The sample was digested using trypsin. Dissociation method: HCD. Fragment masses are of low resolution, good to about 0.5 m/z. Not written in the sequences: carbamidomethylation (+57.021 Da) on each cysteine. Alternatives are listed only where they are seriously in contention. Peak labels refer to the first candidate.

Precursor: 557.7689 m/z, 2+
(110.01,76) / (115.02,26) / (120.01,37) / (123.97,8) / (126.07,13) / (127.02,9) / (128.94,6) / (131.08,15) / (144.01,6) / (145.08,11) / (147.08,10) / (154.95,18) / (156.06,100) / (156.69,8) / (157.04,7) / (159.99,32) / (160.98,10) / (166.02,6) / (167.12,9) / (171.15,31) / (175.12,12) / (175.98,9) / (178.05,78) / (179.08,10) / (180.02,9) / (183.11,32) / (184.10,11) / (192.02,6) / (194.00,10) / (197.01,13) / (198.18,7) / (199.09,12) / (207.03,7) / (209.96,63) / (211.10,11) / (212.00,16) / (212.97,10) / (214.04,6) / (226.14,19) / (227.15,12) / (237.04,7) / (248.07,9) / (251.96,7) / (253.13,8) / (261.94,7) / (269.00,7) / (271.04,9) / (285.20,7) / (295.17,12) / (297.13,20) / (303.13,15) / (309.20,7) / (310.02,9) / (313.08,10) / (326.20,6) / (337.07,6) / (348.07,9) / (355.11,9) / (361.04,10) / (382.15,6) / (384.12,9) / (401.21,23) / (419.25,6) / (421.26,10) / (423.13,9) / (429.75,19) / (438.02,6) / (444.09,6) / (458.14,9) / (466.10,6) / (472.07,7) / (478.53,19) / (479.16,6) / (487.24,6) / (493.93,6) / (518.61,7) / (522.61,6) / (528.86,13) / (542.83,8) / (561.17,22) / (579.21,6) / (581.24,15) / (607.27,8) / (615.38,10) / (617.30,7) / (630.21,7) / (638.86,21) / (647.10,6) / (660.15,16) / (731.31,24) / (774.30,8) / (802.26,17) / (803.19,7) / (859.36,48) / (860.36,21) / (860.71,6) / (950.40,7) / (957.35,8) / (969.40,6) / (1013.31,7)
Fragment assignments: 131.08 -> a2 | 175.12 -> y1 | 285.20 -> a4 | 295.17 -> b4-H2O | 313.08 -> b4 | 384.12 -> b5 | 401.21 -> y3 | 561.17 -> y4 | 660.15 -> y5 | 731.31 -> y6 | 802.26 -> y7 | 803.19 -> y7 iso1 | 859.36 -> y8 | 860.36 -> y8 iso1
Top hit: SAPGAAVCPER
How sure: 0.90
Lower-ranked matches: -
Theoretical neutral mass: 1113.5237 Da; Mass error: -0.4 ppm; Share of listed intensity explained: 17%; Measured neutral mass: 1113.523 Da